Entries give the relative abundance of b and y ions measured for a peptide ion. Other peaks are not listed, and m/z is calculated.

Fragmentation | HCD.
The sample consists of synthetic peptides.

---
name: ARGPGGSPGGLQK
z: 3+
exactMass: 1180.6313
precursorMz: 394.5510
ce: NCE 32
mz: [147.113, 220.124, 228.146, 248.635, 275.171, 285.167, 292.151, 300.179, 340.677, 343.695, 369.188, 372.206, 382.220, 388.255, 397.699, 439.241, 445.277, 454.241, 496.263, 502.298, 583.295, 599.351, 686.383, 794.390, 800.426, 907.474]
intensity: [1571, 531, 1233, 681, 1879, 1466, 836, 10000, 136, 176, 75, 217, 109, 692, 72, 2703, 1874, 555, 7871, 9966, 6133, 8760, 201, 245, 84, 83]
annotation: ["y1", "b5^2", "b2", "b6^2", "y2", "b3", "b7^2", "y6^2", "b8^2", "y7^2", "b9^2", "y8^2", "b4", "y3", "b10^2", "b5", "y4", "b11^2", "b6", "y5", "b7", "y6", "y7", "b10", "y9", "b11"]

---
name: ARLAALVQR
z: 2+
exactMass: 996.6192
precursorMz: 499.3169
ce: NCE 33
mz: [175.119, 228.146, 303.178, 402.246, 412.261, 412.267, 463.798, 483.304, 515.330, 586.367, 596.388, 657.404, 695.456, 770.488, 823.515]
intensity: [8896, 2213, 745, 1299, 488, 488, 795, 2422, 1986, 4570, 6670, 6802, 6582, 10000, 3687]
annotation: ["y1", "b2", "y2", "y3", "b8^2", "b4", "y8^2", "b5", "y4", "y5", "b6", "y6", "b7", "y7", "b8"]

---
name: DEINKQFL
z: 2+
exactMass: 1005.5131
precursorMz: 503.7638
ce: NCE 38
mz: [132.102, 245.077, 279.170, 358.161, 407.229, 472.204, 535.324, 600.299, 649.367, 728.357, 762.451, 875.426]
intensity: [5078, 10000, 1874, 1011, 732, 842, 1356, 495, 1443, 2905, 311, 269]
annotation: ["y1", "b2", "y2", "b3", "y3", "b4", "y4", "b5", "y5", "b6", "y6", "b7"]

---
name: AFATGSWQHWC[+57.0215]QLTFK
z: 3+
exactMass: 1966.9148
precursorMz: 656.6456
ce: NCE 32
mz: [147.113, 219.113, 290.150, 294.181, 391.198, 395.229, 508.313, 560.274, 624.303, 636.372, 717.343, 760.859, 789.370, 796.402, 839.893, 875.412, 948.946, 982.482, 1119.540, 1247.599, 1433.678, 1577.732]
intensity: [2269, 10000, 1584, 3572, 326, 2778, 1062, 1293, 349, 585, 909, 1143, 3154, 2272, 4746, 6294, 262, 2905, 3088, 676, 149, 123]
annotation: ["y1", "b2", "b3", "y2", "b4", "y3", "y4", "y8^2", "y9^2", "y5", "y10^2", "y11^2", "y12^2", "y6", "y13^2", "y14^2", "y15^2", "y7", "y8", "y9", "y10", "y12"]